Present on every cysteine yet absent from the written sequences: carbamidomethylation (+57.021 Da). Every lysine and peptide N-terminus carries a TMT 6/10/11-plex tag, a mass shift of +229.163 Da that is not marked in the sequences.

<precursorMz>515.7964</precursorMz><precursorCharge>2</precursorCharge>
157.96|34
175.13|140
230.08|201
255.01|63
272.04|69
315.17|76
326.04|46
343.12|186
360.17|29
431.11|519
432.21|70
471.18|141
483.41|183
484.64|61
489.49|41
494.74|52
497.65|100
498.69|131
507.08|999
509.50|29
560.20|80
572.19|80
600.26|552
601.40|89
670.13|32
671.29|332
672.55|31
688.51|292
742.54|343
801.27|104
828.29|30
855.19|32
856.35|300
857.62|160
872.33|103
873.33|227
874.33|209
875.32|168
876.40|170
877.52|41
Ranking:
- LQEAANR - 0.99
Modifications: only the fixed ones; Formula: C40[13C]4H76N13[15N]O14; Calculated mass: 1029.5770 Da; Precursor error: +1.2 ppm; Neutral mass: 1029.578 Da; Order not shown by the fragments: A5-N6
Assigned peaks: 175.13 (y1), 360.17 (y3), 431.11 (y4), 560.20 (y5), 343.12 (b1), 471.18 (b2), 600.26 (b3), 671.29 (b4), 856.35 (b6), 157.96 (y1-17), 272.04 (y2-17), 315.17 (a1), 572.19 (a3), 507.08 (precursor-18^2), 432.21 (y4 iso1), 601.40 (b3 iso1)

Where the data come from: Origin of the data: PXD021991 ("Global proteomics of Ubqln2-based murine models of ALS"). The study's record names Homo sapiens and Mus musculus. The sample: material: hippocampus; tmt channels: Ubqln2 knockout and wild type littermates mixed; method: TMT10-plex SPS-MS3, Orbitrap Fusion; fraction: 12. Proteolytic enzyme: trypsin. Fragmentation technique: CID. Expect fragment mass errors of up to 0.5 m/z.